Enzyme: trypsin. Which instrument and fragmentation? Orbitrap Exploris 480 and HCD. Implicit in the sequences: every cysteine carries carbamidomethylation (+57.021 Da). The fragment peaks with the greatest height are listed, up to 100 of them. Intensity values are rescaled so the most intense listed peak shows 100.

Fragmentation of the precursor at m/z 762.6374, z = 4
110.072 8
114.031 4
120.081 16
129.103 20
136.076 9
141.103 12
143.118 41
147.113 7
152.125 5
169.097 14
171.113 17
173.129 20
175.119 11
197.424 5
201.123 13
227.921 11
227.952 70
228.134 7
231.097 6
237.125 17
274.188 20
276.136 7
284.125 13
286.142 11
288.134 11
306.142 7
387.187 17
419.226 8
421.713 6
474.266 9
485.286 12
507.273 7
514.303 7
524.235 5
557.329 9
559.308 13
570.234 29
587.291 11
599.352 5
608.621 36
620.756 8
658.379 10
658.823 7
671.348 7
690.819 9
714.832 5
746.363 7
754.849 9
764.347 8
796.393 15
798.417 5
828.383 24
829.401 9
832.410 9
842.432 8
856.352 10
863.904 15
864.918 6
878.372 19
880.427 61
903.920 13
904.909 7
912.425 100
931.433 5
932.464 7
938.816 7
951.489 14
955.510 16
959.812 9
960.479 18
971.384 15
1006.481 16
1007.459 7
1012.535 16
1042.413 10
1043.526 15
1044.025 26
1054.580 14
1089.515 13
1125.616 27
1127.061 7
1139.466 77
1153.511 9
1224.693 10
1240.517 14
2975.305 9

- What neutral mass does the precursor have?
  Applying (m/z − 1.00728) × 4 yields 3046.520 Da.

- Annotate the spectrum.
  175.119,y1 +R
274.188,y2 +V
474.266,y4 +AE
878.372,y7 +DCE
1153.511,y9 +M[Oxidation]K
690.819,y11++ +NL
754.849,y12++ +Q
828.383,y13++ +F
863.904,y14++ +A
912.425,y15++ +P
608.621,y15+++
959.812,y25+++
171.113,b2 +AV
228.134,b3 +G
1012.535,b10
1125.616,b11 +L
1224.693,b12 +V
658.823,y11-CH4SO++
880.427,y15-CH4SO++
903.920,y15-NH3++
143.118,a2
284.125,internal-GPE
120.081,imm. F

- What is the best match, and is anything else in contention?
  1. AVGPEITKTDLVPAFQNLM[Oxidation]KDCEAEVR (0.99)

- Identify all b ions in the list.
  b2, b3, b10, b11 and b12.

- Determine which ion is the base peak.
  The signal at m/z 912.425 corresponds to y15++, namely the last 15 residues (PAFQNLMKDCEAEVR), charge 2+.

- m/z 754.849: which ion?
  The peak at m/z 754.849 comes from y12++, that is, the last 12 residues (QNLMKDCEAEVR), charge 2+.